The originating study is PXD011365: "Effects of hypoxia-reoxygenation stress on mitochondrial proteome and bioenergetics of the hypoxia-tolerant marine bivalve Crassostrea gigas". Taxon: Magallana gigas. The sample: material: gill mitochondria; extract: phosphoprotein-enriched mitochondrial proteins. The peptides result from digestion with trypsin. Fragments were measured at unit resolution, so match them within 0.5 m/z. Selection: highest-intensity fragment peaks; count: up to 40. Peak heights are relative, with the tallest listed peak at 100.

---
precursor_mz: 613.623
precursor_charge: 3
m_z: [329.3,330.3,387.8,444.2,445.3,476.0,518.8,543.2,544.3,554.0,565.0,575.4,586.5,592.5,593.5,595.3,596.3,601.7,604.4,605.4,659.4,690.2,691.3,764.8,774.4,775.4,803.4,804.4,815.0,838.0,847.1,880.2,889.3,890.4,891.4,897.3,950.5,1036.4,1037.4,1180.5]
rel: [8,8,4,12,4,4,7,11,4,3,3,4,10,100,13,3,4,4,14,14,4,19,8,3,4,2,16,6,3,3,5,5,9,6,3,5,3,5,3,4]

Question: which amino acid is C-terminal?
Lysine [K].

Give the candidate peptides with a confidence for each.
{"REEQFLM[Oxidation]DDSKPAEK": "confident"}

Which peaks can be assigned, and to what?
{"y_7++": 387.8, "y_4": 444.2, "b_4": 543.2, "b_4 isotope": 544.3, "y_10++": 575.4, "y_6": 659.4, "b_5": 690.2, "b_5 isotope": 691.3, "y_7": 774.4, "b_6": 803.4, "b_6 isotope": 804.4, "b_14++": 847.1, "y_8": 889.3, "y_8 isotope": 890.4, "b_7": 950.5, "y_9": 1036.4, "y_9 isotope": 1037.4, "b_9": 1180.5}

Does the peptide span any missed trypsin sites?
1 skipped, after R1.

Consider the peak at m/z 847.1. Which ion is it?
The peak at m/z 847.1 belongs to b_14++, i.e. the first 14 residues (REEQFLMDDSKPAE), charge 2+.

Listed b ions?
b4, b5, b6, b7, b9 and b14.